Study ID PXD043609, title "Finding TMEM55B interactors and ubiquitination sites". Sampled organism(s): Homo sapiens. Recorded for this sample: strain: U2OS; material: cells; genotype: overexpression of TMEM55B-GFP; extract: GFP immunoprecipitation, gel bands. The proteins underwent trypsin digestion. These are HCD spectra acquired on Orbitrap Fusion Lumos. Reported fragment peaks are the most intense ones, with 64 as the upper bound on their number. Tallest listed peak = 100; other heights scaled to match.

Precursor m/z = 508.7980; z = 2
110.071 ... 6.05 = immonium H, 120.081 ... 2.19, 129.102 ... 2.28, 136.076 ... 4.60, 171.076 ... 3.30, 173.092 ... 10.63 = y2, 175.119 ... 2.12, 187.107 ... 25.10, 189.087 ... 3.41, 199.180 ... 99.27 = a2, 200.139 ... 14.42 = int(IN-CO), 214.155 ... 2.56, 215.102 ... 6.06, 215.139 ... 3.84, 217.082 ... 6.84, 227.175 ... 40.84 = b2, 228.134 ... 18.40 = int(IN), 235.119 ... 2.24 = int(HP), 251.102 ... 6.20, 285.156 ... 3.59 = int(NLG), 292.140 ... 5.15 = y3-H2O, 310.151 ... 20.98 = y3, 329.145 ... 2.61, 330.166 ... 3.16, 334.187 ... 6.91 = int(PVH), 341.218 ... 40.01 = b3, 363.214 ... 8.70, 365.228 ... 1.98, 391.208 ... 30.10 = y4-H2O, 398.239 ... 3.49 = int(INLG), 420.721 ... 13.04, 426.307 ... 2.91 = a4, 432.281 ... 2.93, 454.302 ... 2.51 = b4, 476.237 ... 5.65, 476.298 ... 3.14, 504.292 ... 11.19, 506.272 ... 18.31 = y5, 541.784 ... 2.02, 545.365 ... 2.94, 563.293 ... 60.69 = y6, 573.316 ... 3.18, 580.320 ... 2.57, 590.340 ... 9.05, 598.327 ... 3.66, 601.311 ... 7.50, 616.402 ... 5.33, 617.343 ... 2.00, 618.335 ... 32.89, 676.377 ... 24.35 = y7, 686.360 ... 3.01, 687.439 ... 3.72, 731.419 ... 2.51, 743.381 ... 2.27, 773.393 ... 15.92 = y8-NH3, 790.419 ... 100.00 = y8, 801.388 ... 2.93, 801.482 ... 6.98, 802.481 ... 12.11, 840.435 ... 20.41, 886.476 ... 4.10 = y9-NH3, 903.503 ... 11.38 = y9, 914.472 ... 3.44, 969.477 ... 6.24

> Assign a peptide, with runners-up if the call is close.
IINLGPVHPG - high

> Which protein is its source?
Type 1 phosphatidylinositol 4,5-bisphosphate 4-phosphatase (PIP4P1, Q86T03), residues 150 to 159.